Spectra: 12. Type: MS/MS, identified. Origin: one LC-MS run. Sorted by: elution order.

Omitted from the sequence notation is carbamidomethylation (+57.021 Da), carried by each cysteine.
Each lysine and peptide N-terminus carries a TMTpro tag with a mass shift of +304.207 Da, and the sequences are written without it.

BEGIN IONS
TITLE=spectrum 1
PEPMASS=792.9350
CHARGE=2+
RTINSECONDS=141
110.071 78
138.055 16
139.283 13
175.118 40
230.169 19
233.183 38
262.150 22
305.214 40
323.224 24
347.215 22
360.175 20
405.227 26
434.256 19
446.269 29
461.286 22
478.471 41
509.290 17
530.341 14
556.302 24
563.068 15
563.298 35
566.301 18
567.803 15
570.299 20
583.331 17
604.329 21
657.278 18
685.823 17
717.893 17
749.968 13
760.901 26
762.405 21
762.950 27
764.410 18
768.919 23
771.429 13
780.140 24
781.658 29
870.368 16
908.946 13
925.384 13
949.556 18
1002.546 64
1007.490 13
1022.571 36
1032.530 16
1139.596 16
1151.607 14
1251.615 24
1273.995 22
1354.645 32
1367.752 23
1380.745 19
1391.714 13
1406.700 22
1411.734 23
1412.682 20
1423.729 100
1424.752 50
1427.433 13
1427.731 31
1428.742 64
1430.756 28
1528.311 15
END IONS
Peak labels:
y1 +R 175.118
y2 +S 262.150
y4 +IA 446.269
y5 +H 583.331
y9 1022.571
y10 +E 1151.607
b1 +E 434.256
b2 +E 563.298
b6 1002.546
b7 +H 1139.596
b7++ 570.299
y5-NH3 566.301
y10-NH3++ 567.803
internal PLHI 461.286
imm H 110.071
intact tag 305.214
Candidate peptides:
  EEQTPLHIASR | almost certain, 99%
Theoretical neutral mass: 1583.8592 Da
Error: -2.4 ppm
Matched intensity: 30%
Precursor neutral mass: 1583.855 Da
Order taken from the database: Q3-L6, I8-A9

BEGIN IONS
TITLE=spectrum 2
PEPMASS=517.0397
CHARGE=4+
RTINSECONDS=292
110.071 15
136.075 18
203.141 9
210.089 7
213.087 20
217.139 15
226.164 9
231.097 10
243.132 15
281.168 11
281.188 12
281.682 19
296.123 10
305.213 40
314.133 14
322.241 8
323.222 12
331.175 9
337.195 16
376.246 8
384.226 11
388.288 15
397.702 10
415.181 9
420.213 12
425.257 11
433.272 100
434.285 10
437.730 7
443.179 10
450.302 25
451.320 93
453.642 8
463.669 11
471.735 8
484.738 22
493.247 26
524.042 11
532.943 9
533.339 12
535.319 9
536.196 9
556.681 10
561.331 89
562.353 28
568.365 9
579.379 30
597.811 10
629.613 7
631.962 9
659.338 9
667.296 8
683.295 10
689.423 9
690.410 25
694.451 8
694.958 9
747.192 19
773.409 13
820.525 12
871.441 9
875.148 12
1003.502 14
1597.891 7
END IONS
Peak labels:
y1 +K 451.320
y1++ 226.164
y2 +Q 579.379
y4 +IQ 820.525
b1 +Q 433.272
b2 +Q 561.331
b4 +PD 773.409
b6 +TE 1003.502
y2-NH3 562.353
y2-NH3++ 281.682
y3-H2O 689.423
y3-NH3 690.410
a2 533.339
internal PD 213.087
internal TE 231.097
internal EL 243.132
internal PDT-H2O 296.123
internal PDT 314.133
internal PDTE 443.179
intact tag 305.213
Candidate peptides:
  QQPDTELEIQQK | almost certain, 99%
Theoretical neutral mass: 2064.1348 Da
Error: -2.5 ppm
Matched intensity: 53%
Precursor neutral mass: 2064.130 Da
Order taken from the database: P3-D4, T5-E6, L7-E8, I9-Q10

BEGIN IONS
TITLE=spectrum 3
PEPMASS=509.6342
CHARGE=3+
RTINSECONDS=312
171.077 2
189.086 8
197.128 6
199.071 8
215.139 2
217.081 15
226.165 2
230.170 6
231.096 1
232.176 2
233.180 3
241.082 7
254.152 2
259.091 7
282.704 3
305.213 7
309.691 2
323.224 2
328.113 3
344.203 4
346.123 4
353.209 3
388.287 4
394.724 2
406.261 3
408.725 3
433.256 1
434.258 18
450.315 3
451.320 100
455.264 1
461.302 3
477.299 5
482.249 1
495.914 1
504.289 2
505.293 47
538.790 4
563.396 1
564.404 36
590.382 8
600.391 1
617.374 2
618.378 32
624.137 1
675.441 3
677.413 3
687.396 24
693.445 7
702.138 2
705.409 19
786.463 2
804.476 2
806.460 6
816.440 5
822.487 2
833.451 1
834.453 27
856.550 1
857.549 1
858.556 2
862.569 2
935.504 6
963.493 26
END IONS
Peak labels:
y1 +K 451.320
y1++ 226.165
y2 +I 564.404
y2++ 282.704
y3 +E 693.445
y4 +E 822.487
y5++ +S 455.264
b1 +E 434.258
b2 +A 505.293
b3 +L 618.378
b4 +S 705.409
b5 +E 834.453
b6 +E 963.493
y3-H2O 675.441
y4-H2O 804.476
b4-H2O 687.396
b5-H2O 816.440
a1 406.261
a2 477.299
a3 590.382
a4 677.413
a5 806.460
a6 935.504
internal SE-CO 189.086
internal SE-H2O 199.071
internal SE 217.081
internal EE-CO 231.096
internal EE-H2O 241.082
internal EE 259.091
internal SEE-H2O 328.113
internal SEE 346.123
intact tag 305.213
Candidate peptides:
  EALSEEIK | almost certain, 99%
Theoretical neutral mass: 1525.8849 Da
Error: -2.7 ppm
Matched intensity: 86%
Precursor neutral mass: 1525.881 Da
Order taken from the database: none

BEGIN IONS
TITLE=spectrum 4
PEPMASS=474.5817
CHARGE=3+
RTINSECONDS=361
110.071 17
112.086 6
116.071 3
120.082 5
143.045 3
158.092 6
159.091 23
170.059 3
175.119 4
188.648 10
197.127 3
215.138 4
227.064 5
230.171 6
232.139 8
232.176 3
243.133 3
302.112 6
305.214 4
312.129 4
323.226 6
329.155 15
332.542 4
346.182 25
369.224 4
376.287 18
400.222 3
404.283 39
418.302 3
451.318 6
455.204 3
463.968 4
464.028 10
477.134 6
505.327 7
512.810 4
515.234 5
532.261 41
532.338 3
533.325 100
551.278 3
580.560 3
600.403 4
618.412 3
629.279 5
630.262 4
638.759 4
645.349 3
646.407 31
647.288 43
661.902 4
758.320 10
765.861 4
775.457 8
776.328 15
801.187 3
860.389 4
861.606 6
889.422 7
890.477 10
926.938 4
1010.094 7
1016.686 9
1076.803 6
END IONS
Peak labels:
y1 +R 175.119
y2 +G 232.139
y3 +N 346.182
y4 +W 532.261
y5 +D 647.288
y6 +E 776.328
y7 +L 889.422
b1 +V 404.283
b2 +E 533.325
b3 +L 646.407
b4 +E 775.457
b5 +D 890.477
y1-NH3 158.092
y3-NH3 329.155
y4-NH3 515.234
y5-H2O 629.279
y5-NH3 630.262
y6-H2O 758.320
a1 376.287
a2 505.327
a3 618.412
internal EL-CO 215.138
internal EL 243.133
internal DW 302.112
imm R-NH3 112.086
imm W 159.091
intact tag 305.214
Candidate peptides:
  VELEDWNGR | almost certain, 99%
Theoretical neutral mass: 1420.7271 Da
Error: -2.7 ppm
Matched intensity: 71%
Precursor neutral mass: 1420.723 Da
Order taken from the database: none

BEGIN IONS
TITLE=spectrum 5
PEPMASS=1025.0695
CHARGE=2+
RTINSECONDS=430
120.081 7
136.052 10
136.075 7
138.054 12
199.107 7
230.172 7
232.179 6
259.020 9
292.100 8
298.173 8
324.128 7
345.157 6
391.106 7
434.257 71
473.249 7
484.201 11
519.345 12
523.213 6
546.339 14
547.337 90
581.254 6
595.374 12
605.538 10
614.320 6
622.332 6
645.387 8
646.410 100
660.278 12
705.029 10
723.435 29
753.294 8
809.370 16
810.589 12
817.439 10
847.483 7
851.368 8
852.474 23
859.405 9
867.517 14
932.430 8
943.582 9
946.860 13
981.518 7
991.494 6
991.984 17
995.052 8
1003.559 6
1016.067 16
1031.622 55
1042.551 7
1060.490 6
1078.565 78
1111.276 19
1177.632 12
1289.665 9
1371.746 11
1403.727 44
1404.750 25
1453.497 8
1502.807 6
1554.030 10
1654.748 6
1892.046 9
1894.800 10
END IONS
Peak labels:
y3 +GSK 595.374
y4 +Q 723.435
y5 +E 852.474
y6 +E 981.518
y7 +P 1078.565
y8 +V 1177.632
y10 +PE 1403.727
y11 +V 1502.807
b1 +E 434.257
b2 +L 547.337
b3 +V 646.410
y9-NH3 1289.665
a2 519.345
prec-H2O++ 1016.067
internal PEEQ 484.201
Candidate peptides:
  ELVPEVPEEQGSK | almost certain, 99%
Theoretical neutral mass: 2048.1287 Da
Error: -2.1 ppm
Matched intensity: 51%
Precursor neutral mass: 2048.124 Da
Order taken from the database: P4-E5, G11-K13

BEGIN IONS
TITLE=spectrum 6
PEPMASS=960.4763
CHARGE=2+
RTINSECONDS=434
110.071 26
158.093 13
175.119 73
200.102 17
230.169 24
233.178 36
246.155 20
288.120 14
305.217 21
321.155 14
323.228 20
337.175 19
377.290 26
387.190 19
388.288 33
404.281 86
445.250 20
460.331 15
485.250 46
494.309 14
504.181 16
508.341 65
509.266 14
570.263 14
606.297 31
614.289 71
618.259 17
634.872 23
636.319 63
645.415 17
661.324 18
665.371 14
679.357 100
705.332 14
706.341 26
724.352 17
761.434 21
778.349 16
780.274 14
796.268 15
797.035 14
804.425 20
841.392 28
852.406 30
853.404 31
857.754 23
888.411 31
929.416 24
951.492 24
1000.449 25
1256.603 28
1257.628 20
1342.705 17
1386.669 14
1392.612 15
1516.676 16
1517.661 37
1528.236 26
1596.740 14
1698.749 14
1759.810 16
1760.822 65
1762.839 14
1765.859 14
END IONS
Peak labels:
y1 +R 175.119
y3 +FY 485.250
y4 +E 614.289
y11 1256.603
y13 +ME 1516.676
b1 +V 404.281
y1-NH3 158.093
y2-NH3 321.155
b5-H2O 804.425
internal EGT 288.120
internal EGTV 387.190
Candidate peptides:
  VMEGTVAAQDEFYR | highly likely, 90%
Theoretical neutral mass: 1918.9420 Da
Error: -2.0 ppm
Matched intensity: 24%
Precursor neutral mass: 1918.938 Da
Order taken from the database: M2-E3, G4-D10, F12-Y13

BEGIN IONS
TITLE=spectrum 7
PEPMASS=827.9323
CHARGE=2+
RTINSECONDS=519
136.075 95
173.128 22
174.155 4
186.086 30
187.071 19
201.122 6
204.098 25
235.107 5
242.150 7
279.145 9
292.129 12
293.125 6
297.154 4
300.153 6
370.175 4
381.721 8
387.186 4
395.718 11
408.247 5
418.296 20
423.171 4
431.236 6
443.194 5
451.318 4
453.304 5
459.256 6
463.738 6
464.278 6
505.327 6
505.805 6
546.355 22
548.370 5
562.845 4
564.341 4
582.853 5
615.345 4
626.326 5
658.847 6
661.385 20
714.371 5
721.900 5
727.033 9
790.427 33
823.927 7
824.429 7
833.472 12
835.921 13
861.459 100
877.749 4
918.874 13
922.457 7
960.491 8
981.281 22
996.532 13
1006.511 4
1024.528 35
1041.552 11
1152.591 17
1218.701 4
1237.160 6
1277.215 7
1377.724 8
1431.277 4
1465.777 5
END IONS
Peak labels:
y2 +QG 204.098
b1 +L 418.296
b2 +Q 546.355
b3 +D 661.385
b4 +E 790.427
b5 +A 861.459
b6 +Y 1024.528
b7 +Q 1152.591
y2-H2O 186.086
y2-NH3 187.071
y3-NH3 300.153
y4-NH3 387.186
b6-H2O 1006.511
a5 833.472
a6 996.532
internal SL-CO 173.128
internal SL 201.122
internal AY 235.107
internal LQ 242.150
internal YQ 292.129
imm Y 136.075
Candidate peptides:
  LQDEAYQVSLQG | almost certain, 99%
Theoretical neutral mass: 1653.8535 Da
Error: -2.1 ppm
Matched intensity: 64%
Precursor neutral mass: 1653.850 Da
Order taken from the database: V8-L10, Q11-G12

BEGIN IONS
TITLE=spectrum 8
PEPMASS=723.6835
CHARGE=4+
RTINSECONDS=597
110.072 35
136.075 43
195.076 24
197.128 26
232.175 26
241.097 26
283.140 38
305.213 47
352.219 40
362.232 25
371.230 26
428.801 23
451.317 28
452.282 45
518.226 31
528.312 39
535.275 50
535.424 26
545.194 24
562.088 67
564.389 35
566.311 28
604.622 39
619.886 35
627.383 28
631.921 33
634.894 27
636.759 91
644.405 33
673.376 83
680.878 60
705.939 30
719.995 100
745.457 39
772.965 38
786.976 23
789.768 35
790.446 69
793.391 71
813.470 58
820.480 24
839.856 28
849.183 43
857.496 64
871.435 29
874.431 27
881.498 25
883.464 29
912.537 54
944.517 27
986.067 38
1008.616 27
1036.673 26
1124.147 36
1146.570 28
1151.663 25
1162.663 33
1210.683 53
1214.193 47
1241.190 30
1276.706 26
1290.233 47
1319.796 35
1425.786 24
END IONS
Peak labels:
y6 1008.616
y9 +PTI 1319.796
y11++ +PY 790.446
b1 +F 452.282
b8++ 786.976
b12++ 986.067
imm Y 136.075
intact tag 305.213
Candidate peptides:
  FKVDLTPYPTISSINKR | highly likely, 90%
Theoretical neutral mass: 2890.7102 Da
Error: -1.8 ppm
Matched intensity: 13%
Precursor neutral mass: 2890.705 Da
Order taken from the database: K2-T6, P7-Y8, P9-I11, S13-R17

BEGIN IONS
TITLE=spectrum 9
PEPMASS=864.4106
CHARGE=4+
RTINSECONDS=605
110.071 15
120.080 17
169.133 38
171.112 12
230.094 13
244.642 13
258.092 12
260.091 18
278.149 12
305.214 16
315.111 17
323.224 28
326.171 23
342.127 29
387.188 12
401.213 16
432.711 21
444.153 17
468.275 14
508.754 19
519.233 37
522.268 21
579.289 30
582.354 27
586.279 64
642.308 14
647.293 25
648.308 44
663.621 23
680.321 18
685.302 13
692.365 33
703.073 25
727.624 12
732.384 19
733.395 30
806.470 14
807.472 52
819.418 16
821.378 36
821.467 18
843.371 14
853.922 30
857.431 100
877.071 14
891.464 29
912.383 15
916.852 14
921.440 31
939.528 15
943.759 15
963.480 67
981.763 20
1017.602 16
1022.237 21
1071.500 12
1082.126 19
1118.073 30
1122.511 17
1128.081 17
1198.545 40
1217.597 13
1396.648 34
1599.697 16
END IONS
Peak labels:
y4 519.233
y5 +Q 647.293
y7 +PL 857.431
y10 +PED 1198.545
y12 +PT 1396.648
b2 +GC 522.268
b3 +G 579.289
b4 +L 692.365
b7 +GDV 963.480
internal PCG 315.111
internal DPL 326.171
internal PED 342.127
internal PCGE 444.153
internal PEDPLQ 680.321
intact tag 305.214
Candidate peptides:
  GCGLGDVPVSQPCGEGIAPTPEDPLQPSCR | highly likely, 90%
Theoretical neutral mass: 3453.6288 Da
Error: -4.5 ppm
Matched intensity: 33%
Precursor neutral mass: 3453.613 Da
Order taken from the database: G1-C2, G5-V7, P8-A18, P19-T20, P21-D23, P24-L25, P27-R30

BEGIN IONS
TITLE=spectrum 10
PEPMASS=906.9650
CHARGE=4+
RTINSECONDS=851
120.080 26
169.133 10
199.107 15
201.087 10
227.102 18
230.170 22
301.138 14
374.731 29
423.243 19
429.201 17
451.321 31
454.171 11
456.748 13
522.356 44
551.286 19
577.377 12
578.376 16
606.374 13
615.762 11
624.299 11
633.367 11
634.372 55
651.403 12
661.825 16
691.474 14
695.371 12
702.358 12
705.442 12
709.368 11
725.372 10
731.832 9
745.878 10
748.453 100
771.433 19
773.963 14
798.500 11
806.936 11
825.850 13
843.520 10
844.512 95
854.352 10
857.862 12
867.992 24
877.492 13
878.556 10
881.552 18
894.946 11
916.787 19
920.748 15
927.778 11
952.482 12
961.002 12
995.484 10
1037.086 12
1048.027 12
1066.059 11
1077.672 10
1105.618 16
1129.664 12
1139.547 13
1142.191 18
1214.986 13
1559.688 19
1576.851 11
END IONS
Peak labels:
y1 +K 451.321
y2 +A 522.356
y3 +E 651.403
y4 +P 748.453
y4++ 374.731
y5 +E 877.492
y7 +EV 1105.618
b3 +SLE 634.372
b5 +PL 844.512
a3 606.374
internal LGEE 429.201
imm F 120.080
Candidate peptides:
  SLEPLPSSGPDFGGLGEEAEFVEVEPEAK | highly likely, 90%
Theoretical neutral mass: 3623.8380 Da
Error: -2.0 ppm
Matched intensity: 40%
Precursor neutral mass: 3623.831 Da
Order taken from the database: S1-E3, P4-L5, P6-V22, E23-V24

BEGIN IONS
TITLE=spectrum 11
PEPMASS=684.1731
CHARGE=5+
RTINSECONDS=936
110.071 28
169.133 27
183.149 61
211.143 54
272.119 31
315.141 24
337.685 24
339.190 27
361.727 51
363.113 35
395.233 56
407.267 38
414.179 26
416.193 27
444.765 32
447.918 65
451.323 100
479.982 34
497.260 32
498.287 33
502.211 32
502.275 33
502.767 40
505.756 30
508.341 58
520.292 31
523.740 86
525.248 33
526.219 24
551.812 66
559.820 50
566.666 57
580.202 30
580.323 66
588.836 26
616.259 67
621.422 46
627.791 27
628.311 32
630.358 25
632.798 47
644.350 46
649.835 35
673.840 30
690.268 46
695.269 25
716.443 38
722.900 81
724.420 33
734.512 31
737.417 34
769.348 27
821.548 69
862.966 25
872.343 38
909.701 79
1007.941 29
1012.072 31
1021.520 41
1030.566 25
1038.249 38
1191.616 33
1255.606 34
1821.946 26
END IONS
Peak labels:
y11 1255.606
y11++ 628.311
b4++ 395.233
b5++ +V 444.765
b6++ +D 502.275
b7++ +V 551.812
b8++ +G 580.323
b9++ +Q 644.350
y11-CH4SO 1191.616
imm H 110.071
Candidate peptides:
  YAHLVDVGQVGVNVPIPVPLPM(ox)FSFTGSR | highly likely, 90%
Theoretical neutral mass: 3415.8287 Da
Error: +0.1 ppm
Matched intensity: 16%
Precursor neutral mass: 3415.829 Da
Order taken from the database: Y1-L4, V10-V18, P19-R29

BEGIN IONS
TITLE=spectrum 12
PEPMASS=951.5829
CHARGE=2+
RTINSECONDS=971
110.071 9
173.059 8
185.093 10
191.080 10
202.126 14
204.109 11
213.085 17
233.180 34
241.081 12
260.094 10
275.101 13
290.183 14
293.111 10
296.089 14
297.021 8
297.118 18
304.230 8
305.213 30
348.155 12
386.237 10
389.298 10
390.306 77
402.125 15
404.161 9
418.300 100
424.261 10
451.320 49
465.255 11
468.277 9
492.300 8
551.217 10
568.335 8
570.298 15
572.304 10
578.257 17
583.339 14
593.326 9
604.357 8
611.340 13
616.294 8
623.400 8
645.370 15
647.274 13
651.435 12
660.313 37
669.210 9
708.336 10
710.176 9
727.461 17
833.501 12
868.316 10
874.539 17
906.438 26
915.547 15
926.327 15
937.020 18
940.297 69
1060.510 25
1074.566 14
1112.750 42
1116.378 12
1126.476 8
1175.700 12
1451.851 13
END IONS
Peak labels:
y1 +K 451.320
y3 +YL 727.461
y4 +F 874.539
b1 +I 418.300
b6 915.547
b8 +LF 1175.700
b10 +YL 1451.851
a1 390.306
internal PSLAEL 611.340
intact tag 305.213
Candidate peptides:
  IPSLAELFYLK | almost certain, 98%
Theoretical neutral mass: 1901.1523 Da
Error: -0.6 ppm
Matched intensity: 31%
Precursor neutral mass: 1901.151 Da
Order taken from the database: P2-E6, Y9-L10

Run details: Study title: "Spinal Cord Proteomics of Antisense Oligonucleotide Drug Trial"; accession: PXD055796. The sample derives from Homo sapiens. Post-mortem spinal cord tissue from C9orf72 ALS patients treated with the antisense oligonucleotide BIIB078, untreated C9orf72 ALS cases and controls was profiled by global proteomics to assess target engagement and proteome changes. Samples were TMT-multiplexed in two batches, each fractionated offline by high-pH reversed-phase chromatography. Conditions of this sample: run type: fraction series; material: spinal cord tissue; extract: high-pH reversed-phase peptide fraction; fraction: 54. The peptides result from digestion with trypsin. Note that the data were acquired on Orbitrap Astral with HCD fragmentation.